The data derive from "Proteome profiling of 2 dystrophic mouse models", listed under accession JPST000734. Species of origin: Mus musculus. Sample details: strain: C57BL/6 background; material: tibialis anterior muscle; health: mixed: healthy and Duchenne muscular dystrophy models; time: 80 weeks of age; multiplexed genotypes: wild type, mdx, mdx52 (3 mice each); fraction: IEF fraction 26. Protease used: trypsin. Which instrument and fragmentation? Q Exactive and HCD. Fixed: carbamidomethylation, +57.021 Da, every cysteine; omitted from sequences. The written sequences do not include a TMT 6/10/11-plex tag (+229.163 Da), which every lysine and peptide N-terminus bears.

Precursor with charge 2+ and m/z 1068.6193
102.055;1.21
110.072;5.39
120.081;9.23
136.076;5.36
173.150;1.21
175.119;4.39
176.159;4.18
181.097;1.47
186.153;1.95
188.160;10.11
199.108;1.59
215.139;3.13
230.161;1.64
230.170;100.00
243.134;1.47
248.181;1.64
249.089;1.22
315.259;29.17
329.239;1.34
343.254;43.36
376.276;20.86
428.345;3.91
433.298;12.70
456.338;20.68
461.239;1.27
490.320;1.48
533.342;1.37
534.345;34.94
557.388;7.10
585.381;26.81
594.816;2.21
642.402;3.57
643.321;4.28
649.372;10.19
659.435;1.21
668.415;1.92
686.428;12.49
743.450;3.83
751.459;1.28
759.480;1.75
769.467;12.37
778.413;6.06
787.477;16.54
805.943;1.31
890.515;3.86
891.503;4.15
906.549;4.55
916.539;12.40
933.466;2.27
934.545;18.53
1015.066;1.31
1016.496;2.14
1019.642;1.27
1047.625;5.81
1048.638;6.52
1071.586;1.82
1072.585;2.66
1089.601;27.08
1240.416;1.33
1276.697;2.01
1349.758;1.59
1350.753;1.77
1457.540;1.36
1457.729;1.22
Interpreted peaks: [(376.28, "y1 +K"), (433.30, "y2 +G"), (534.35, "y3 +T"), (649.37, "y4 +D"), (778.41, "y5 +E"), (891.50, "y6 +I"), (1089.60, "y8 +PT"), (1349.76, "y10 +FI"), (343.25, "b1 +I"), (456.34, "b2 +L"), (585.38, "b3 +E"), (686.43, "b4 +T"), (787.48, "b5 +T"), (934.55, "b6 +F"), (1047.63, "b7 +I"), (1071.59, "y8-H2O"), (668.42, "b4-H2O"), (769.47, "b5-H2O"), (916.54, "b6-H2O"), (315.26, "a1"), (428.35, "a2"), (557.39, "a3"), (759.48, "a5"), (906.55, "a6"), (181.10, "internal PT-H2O"), (199.11, "internal PT"), (215.14, "internal TI"), (243.13, "internal LE"), (102.06, "immonium E"), (120.08, "immonium F"), (230.17, "tag ion"), (1350.75, "y10 iso1")]
Best hit: ILETTFIPTIEDTGK
Chance of being right: 99%
Runners-up: -
PTMs: only the fixed ones | Formula: C92[13C]8H164N18[15N]2O30 | Monoisotopic mass: 2135.2131 Da | Precursor mass error: +5.1 ppm | Explained intensity: 84% | Protein match: Vascular cell adhesion protein 1 (Vcam1, P29533) | Species: Mus musculus | Observed mass: 2135.224 Da | Stretches of unproven order: P8-T9